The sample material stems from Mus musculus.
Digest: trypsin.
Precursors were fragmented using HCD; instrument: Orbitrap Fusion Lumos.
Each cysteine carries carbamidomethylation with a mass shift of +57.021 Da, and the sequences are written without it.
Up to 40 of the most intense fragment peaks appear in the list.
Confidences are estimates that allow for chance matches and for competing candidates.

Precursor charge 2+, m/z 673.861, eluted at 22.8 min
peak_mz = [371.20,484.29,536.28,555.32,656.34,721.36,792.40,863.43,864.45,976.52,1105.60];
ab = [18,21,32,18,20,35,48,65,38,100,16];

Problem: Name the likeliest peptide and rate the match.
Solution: K[+114.0429]QLAAGQPYTR
Match probability: 0.99
Close rivals: none

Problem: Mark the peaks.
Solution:
mz,ion
536.28,y4
721.36,y6
792.40,y7
863.43,y8
976.52,y9
371.20,b2
484.29,b3
555.32,b4

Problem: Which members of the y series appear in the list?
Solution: y4, y6, y7, y8 and y9.

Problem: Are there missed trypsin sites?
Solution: No site was missed.

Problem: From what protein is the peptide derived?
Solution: Cullin-associated NEDD8-dissociated protein 2 (Cand2, Q6ZQ73), residues 976 to 986.